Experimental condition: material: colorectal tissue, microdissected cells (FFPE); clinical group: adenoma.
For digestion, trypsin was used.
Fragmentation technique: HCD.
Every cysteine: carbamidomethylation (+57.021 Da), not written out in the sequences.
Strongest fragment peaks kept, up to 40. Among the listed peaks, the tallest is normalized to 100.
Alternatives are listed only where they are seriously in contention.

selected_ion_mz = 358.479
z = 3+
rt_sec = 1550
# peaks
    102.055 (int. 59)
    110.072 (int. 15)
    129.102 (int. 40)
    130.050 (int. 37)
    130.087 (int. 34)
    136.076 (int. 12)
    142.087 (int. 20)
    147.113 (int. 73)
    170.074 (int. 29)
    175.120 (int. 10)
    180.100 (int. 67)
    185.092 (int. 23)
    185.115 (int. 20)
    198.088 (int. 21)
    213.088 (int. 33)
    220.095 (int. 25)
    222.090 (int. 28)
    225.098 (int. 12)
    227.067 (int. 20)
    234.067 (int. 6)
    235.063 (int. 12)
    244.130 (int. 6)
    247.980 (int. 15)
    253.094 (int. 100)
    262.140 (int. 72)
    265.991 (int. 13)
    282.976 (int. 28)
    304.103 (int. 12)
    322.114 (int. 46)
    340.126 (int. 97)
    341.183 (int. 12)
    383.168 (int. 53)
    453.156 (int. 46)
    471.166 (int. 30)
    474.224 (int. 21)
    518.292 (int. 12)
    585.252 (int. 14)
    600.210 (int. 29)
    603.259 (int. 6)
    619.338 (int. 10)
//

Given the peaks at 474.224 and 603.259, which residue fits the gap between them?
The gap amounts to 129.035; the matching residue is glutamate (E) at residue mass 129.043.

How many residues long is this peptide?
Number of residues: 9.

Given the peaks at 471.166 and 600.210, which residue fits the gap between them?
It works out to 129.044, which fits glutamate (E) (residue mass 129.043).

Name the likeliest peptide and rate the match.
DHSMEDPDK (99%)

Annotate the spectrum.
  102.055 immonium E
  110.072 immonium H
  129.102 y1-H2O
  130.087 y1-NH3
  147.113 y1
  180.100 y3++
  185.092 internal-DP-CO
  213.088 internal-DP
  225.098 a2
  244.130 y2-H2O
  253.094 b2
  262.140 y2
  322.114 b3-H2O
  340.126 b3
  341.183 y3-H2O
  453.156 b4-H2O
  471.166 b4
  474.224 y4
  585.252 y5-H2O
  600.210 b5
  603.259 y5

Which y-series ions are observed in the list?
y1, y2, y3, y4 and y5.

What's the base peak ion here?
Assignment for m/z 253.094: b2, i.e. the first 2 residues (DH), charge 1+.